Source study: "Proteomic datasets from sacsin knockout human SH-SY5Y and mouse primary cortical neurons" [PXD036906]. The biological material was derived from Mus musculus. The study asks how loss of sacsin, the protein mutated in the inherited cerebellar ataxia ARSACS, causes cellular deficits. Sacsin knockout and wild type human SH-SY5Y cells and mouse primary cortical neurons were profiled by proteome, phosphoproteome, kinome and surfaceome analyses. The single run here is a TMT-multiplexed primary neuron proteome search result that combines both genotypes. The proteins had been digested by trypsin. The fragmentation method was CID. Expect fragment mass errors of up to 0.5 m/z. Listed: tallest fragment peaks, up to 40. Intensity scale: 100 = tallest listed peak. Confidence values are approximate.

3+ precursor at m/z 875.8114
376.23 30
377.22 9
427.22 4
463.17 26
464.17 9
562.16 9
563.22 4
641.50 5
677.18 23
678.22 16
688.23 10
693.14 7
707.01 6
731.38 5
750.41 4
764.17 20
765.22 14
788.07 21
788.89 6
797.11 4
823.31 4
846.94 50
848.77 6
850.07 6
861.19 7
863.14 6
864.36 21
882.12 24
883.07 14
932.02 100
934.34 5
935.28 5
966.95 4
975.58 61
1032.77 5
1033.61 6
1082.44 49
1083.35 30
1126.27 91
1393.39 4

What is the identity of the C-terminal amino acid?
Lysine (K)

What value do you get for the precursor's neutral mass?
Multiplying (m/z − 1.00728) by 3 gives a neutral mass of 2624.412 Da.

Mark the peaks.
376.23 -> y1 +K(tmt) | 463.17 -> y2 +S | 562.16 -> y3 +V | 677.18 -> y4 +D | 764.17 -> y5 +S | 863.14 -> y6 +V | 934.34 -> y7 +A | 1033.61 -> y8 +V | 861.19 -> y14(2+) | 966.95 -> y16(2+) +PD | 693.14 -> b5 | 846.94 -> b14(2+) | 882.12 -> b15(2+) +A | 1082.44 -> b19(2+) | 731.38 -> b12-18(2+) | 688.23 -> b11-18(2+) or b11-17(2+) | 377.22 -> y1 M+1 | 464.17 -> y2 M+1 | 563.22 -> y3 M+1

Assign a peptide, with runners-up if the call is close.
- (tmt)-GGSVYPDIC(cam)TISLVAVSDVSK(tmt) - 99%

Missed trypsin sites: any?
The peptide contains none.

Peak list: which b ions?
b5, b14, b15 and b19.

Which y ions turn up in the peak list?
y1, y2, y3, y4, y5, y6, y7, y8, y14 and y16.

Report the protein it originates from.
Protein arginine N-methyltransferase 3 (Prmt3, Q922H1), residues 352 to 372.